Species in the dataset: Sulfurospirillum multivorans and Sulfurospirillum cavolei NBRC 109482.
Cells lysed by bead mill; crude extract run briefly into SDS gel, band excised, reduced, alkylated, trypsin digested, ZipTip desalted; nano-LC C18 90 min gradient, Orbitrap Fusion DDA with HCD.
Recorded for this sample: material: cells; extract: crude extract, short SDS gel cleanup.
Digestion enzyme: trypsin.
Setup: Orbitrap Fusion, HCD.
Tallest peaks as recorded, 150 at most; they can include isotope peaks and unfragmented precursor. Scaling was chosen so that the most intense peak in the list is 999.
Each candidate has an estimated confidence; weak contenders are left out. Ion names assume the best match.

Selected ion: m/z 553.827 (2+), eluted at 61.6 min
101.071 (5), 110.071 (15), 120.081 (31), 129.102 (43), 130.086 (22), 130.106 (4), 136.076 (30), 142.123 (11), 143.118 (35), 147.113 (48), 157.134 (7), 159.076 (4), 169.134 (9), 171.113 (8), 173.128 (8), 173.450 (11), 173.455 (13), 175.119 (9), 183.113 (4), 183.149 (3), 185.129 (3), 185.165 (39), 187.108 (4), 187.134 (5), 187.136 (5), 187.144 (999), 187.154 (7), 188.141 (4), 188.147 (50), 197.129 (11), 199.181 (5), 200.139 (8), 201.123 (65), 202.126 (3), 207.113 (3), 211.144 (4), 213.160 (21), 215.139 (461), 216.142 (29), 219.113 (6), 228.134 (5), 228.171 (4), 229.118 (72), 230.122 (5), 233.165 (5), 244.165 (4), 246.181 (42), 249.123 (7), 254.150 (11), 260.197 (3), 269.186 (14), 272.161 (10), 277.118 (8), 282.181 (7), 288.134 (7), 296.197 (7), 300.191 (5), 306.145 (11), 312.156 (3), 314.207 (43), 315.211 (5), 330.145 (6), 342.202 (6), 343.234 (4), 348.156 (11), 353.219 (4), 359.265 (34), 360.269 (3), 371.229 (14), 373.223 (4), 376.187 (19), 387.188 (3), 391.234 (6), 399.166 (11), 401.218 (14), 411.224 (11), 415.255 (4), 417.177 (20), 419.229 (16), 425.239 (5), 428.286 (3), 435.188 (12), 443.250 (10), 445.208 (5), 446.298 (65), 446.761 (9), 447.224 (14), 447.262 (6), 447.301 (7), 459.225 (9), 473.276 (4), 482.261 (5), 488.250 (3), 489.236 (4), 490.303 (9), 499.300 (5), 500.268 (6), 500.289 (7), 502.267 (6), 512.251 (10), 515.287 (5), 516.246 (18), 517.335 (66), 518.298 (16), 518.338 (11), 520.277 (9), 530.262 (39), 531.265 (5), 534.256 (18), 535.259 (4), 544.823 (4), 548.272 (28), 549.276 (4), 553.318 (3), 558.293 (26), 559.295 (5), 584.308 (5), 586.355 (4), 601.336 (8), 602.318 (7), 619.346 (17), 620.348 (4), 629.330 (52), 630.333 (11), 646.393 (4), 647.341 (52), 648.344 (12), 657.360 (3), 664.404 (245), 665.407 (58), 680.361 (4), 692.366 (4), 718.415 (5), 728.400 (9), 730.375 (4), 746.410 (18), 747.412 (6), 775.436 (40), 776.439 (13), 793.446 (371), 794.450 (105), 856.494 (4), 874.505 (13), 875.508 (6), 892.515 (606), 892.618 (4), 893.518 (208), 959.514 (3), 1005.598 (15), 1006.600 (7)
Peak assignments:
  187.144 a2
  892.515 y8
  215.139 b2
  793.446 y7
  664.404 y6
  893.518 y8 iso1
  794.450 y7 iso1
  229.118 internal VE
  517.335 y5
  201.123 internal SL
  446.298 y4
  665.407 y6 iso1
  188.147 a2 iso1
  147.113 y1
  129.102 y1-H2O
  314.207 b3
  246.181 y2
  775.436 y7-H2O
  185.165 internal LV-CO
  359.265 y3
  120.081 F immonium
  216.142 b2 iso1
  130.086 y1-NH3
  213.160 internal LV
  376.187 internal VEF
  419.229 internal FASL
  1005.598 y9
  371.229 internal ASLV
  447.224 internal VEFA
  874.505 y8-H2O
  776.439 y7-H2O iso1
  435.188 internal EFAS
  518.338 y5 iso1
  254.150 internal ASL-H2O
  306.145 internal FAS
  348.156 internal EFA
  197.129 b2-H2O
  272.161 internal ASL
  443.250 b4
  446.761 y8++
  173.128 internal SL-CO
  277.118 internal EF
  288.134 internal FAS-H2O
  249.123 internal EF-CO
  296.197 b3-H2O
  1006.600 y9 iso1
  282.181 internal SLV-H2O
  330.145 internal EFA-H2O
  342.202 internal LVE
  447.262 y8++ iso1
  875.508 y8-H2O iso1
  219.113 internal FA
  300.191 internal SLV
  230.122 internal VE iso1
  315.211 b3 iso1
  425.239 b4-H2O
  730.375 b7-H2O
  228.171 y2-H2O
  646.393 y6-H2O
  544.823 prec-H2O++
  415.255 a4
  183.113 internal SL-H2O
  159.076 internal AS
  130.106 y1-H2O iso1
  202.126 internal SL iso1
  428.286 y4-H2O
  360.269 y3 iso1
Plausible peptides:
1) TLVEFASLVK: confident
Modified residues: none
Share of listed intensity explained: 84%
Protein match: Glutamate--tRNA ligase (gltX2, A0AA86E0Z8)
Protein's organism: Sulfurospirillum multivorans
Measured neutral mass: 1105.639 Da